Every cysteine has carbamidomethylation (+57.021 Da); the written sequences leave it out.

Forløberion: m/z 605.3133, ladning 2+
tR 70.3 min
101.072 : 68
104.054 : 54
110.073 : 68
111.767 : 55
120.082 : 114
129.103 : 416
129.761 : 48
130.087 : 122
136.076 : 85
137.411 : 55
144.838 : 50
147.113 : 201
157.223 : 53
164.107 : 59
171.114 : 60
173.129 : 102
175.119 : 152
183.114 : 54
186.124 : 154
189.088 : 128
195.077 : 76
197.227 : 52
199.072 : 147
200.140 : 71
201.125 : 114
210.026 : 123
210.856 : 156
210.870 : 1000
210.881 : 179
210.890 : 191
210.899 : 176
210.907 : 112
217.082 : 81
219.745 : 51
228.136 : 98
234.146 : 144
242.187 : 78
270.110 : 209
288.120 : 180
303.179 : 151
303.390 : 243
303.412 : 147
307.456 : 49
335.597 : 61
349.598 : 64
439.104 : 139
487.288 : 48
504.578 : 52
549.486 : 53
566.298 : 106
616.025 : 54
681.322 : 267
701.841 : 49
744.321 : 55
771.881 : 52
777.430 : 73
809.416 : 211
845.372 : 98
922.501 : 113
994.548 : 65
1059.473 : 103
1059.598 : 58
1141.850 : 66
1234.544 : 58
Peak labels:
m/z 147.11: y1 +K
m/z 234.15: y2 +S
m/z 566.30: y5 +FAN
m/z 681.32: y6 +D
m/z 809.42: y7 +K
m/z 922.50: y8 +L
m/z 217.08: b2 +DT
m/z 288.12: b3 +A
m/z 129.10: y1-H2O
m/z 130.09: y1-NH3
m/z 199.07: b2-H2O
m/z 270.11: b3-H2O
m/z 189.09: a2
m/z 120.08: F immonium
Possible peptides:
* DTALKDFANSK	secure
Mods: none | Molecular formula: C52H84N14O19 | Calculated monoisotopic mass: 1208.6037 Da | Mass error: +6.9 ppm | Explained intensity: 31% | Backbone bonds with an ion: 7 of 10 | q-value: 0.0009 | Source protein: GH07821p (mRpS22, Q9VAY9) | Organism: Drosophila melanogaster | Precursor neutral mass: 1208.612 Da | Stretches of unproven order: D1-T2, F7-N9

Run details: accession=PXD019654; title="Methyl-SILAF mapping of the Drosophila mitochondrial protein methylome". Material from Drosophila melanogaster was analysed. Proteolysis was carried out with trypsin. Fragmentation type: HCD.